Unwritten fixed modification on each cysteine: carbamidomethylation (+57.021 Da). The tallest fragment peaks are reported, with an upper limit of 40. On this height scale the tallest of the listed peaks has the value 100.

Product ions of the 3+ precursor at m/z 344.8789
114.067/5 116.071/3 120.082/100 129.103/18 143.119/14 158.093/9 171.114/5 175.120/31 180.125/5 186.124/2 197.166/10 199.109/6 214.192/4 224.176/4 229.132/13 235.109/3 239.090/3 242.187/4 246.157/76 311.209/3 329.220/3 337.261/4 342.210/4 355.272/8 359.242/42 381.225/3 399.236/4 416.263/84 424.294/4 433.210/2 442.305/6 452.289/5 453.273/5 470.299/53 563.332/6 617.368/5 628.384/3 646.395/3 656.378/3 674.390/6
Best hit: KILDFGLAR
Estimated confidence: 60%
Also possible: KLIDFGLAR, 25%; KIIDFGLAR, 15%
Leucine and isoleucine cannot be told apart here.
What each peak is, assuming the first:
114.067/5 [n/a] 116.071/3 [n/a] 120.082/100 [imm(F)] 129.103/18 [n/a] 143.119/14 [int(GL-CO)] 158.093/9 [y(1)-NH3] 171.114/5 [int(GL)] 175.120/31 [y(1)] 180.125/5 [y(3)^2] 186.124/2 [n/a] 197.166/10 [n/a] 199.109/6 [n/a] 214.192/4 [a(2)] 224.176/4 [b(2)-H2O] 229.132/13 [y(2)-NH3] 235.109/3 [n/a] 239.090/3 [n/a] 242.187/4 [b(2)] 246.157/76 [y(2)] 311.209/3 [n/a] 329.220/3 [n/a] 337.261/4 [b(3)-H2O] 342.210/4 [n/a] 355.272/8 [b(3)] 359.242/42 [y(3)] 381.225/3 [n/a] 399.236/4 [y(4)-NH3] 416.263/84 [y(4)] 424.294/4 [n/a] 433.210/2 [int(LDFG)] 442.305/6 [a(4)] 452.289/5 [b(4)-H2O] 453.273/5 [b(4)-NH3] 470.299/53 [b(4)] 563.332/6 [y(5)] 617.368/5 [b(5)] 628.384/3 [n/a] 646.395/3 [a(6)] 656.378/3 [b(6)-H2O] 674.390/6 [b(6)]

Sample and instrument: The biological material was derived from Homo sapiens. Precursor fragmentation: HCD.